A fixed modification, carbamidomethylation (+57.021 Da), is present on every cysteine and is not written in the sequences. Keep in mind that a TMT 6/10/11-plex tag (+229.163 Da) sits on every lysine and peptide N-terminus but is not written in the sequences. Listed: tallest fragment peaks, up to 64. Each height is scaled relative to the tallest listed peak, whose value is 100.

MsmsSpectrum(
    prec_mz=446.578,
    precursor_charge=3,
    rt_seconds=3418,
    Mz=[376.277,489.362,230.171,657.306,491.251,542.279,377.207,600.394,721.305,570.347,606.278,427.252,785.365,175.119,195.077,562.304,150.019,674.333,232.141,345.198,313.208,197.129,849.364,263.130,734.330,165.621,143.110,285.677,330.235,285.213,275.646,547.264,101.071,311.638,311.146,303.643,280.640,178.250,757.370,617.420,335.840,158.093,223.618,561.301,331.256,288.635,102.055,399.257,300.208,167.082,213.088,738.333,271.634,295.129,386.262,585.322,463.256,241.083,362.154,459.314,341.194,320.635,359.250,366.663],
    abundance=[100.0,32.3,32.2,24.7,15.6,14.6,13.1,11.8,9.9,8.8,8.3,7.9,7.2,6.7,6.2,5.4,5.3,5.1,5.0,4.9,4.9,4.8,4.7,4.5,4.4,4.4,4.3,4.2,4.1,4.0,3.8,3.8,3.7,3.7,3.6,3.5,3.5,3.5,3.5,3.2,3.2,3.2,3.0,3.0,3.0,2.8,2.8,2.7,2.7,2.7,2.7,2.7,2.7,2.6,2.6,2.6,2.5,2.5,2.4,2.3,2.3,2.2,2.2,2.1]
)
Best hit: M(ox)NDDQLK - confident, 99%
Backbone bonds with an ion: 6 of 6; Protein match: RNA polymerase sigma factor SigA (sigA, B8FTY1); Organism: Desulfitobacterium hafniense
Peak identities: imm(Q) 101.07, tag ion 230.17, y1-NH3 359.25, y1 376.28, b1 377.21, b2-CH4SO 427.25, a2 463.26, y2 489.36, b2 491.25, b3-CH4SO 542.28, y3-NH3 600.39, b3 606.28, y3 617.42, b4-CH4SO 657.31, b4 721.31, b5-CH4SO 785.37, b5 849.36

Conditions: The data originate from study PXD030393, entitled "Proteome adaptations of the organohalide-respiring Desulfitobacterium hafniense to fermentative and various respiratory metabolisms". The sample analysed here came from Desulfitobacterium hafniense DCB-2. The sample: strain: DCB-2; material: cells; extract: OFF-Gel peptide fraction; fraction: 01. Digest: trypsin. Spectra were recorded on Orbitrap Fusion Lumos using HCD fragmentation.